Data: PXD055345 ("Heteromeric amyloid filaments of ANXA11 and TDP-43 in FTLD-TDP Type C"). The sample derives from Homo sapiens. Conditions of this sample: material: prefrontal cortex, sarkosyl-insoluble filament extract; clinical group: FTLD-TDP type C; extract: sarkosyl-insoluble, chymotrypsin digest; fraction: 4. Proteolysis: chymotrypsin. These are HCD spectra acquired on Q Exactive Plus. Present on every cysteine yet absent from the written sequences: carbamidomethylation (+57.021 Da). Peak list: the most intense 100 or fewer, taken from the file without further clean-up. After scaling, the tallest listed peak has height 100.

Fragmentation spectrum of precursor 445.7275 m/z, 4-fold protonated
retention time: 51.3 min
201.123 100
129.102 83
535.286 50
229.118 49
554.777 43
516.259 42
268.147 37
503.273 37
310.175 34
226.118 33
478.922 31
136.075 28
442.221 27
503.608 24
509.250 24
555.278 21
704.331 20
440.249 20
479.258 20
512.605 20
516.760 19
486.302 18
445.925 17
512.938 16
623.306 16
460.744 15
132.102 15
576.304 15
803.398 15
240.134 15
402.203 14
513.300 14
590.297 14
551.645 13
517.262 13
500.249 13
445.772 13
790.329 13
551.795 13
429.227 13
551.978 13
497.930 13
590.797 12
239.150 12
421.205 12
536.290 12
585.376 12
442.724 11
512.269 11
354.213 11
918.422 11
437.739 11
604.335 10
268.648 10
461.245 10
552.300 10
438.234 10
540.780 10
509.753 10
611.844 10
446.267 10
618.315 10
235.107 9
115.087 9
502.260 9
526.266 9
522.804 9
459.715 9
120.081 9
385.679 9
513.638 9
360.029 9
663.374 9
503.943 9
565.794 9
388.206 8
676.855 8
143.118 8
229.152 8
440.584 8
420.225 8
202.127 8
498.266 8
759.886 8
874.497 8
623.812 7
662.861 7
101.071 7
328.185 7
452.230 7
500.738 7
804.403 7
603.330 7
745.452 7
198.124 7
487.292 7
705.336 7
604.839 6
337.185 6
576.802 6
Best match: DLVKCRMQVDPQKY
Match confidence: 99%
Precursor mass error: +0.1 ppm; Matched intensity: 32%; Backbone bonds with an ion: 8 of 13; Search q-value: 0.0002; Protein: Solute carrier family 25 member 3 (SLC25A3, Q00325); Protein positions: 87-100; Residues the ladder does not order: D1-L2, K4-M7, K13-Y14
Matched peaks:
201.123: a_2
535.286: y_4
229.118: b_2
516.259: b_8 2+
268.147: y_4 2+
310.175: y_2
136.075: Y immonium
516.760: b_8 2+ iso1
623.306: b_10 2+
517.262: b_8 2+ iso2
421.205: y_3-NH3
536.290: y_4 iso1
354.213: int(PQK)
268.648: y_4 2+ iso1
438.234: y_3
565.794: b_9 2+
420.225: y_3-H2O
202.127: a_2 iso1
623.812: b_10 2+ iso1
101.071: Q immonium
328.185: b_3
452.230: b_7 2+